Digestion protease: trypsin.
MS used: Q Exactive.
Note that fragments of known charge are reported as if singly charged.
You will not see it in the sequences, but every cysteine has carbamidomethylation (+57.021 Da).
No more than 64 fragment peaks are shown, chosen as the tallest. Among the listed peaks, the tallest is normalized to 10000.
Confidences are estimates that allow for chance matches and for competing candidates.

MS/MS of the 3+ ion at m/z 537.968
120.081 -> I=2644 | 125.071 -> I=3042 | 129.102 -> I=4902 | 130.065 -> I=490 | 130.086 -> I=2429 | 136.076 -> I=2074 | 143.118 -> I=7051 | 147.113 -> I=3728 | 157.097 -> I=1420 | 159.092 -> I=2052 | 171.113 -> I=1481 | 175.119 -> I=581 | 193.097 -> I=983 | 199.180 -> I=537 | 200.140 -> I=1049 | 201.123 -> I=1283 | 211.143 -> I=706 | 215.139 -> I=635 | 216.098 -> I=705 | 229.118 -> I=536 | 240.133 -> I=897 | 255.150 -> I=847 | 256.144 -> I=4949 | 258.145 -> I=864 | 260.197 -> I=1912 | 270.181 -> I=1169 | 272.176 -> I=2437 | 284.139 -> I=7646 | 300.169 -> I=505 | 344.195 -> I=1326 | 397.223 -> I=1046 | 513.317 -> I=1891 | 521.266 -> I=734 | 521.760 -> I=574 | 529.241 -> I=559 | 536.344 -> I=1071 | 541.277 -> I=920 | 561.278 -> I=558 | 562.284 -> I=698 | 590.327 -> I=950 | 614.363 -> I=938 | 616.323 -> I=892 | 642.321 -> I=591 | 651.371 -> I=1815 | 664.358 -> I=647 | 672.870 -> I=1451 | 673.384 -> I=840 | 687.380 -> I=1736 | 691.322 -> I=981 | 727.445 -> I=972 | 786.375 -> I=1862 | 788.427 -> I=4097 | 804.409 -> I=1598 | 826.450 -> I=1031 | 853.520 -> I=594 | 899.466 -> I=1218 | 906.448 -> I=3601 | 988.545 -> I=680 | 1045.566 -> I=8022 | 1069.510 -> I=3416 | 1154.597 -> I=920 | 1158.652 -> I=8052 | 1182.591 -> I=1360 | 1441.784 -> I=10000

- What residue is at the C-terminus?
  The residue is lysine (K).

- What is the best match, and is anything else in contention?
  1. GLPWIGSIHDYILK, probability 99%

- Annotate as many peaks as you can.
    129.102 y1-H2O
  130.086 y1-NH3
  136.076 immonium Y
  143.118 a2
  147.113 y1
  159.092 immonium W
  171.113 b2
  201.123 internal SI
  211.143 internal LP
  240.133 internal IGS-H2O
  256.144 internal PW-CO
  258.145 internal IGS
  260.197 y2
  272.176 internal WI-CO
  284.139 internal PW
  300.169 internal WI
  397.223 internal LPW
  529.241 internal IHDY
  536.344 y4
  541.277 internal PWIGS
  651.371 y5
  664.358 y11-NH3^2+
  672.870 y11^2+
  788.427 y6
  988.545 y8
  1045.566 y9
  1158.652 y10
  1441.784 y12

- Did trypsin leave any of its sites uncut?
  Zero missed sites.

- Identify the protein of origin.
  Cytochrome P450 (NEMVEDRAFT_v1g202906, A7RVW5), residues 67 to 80.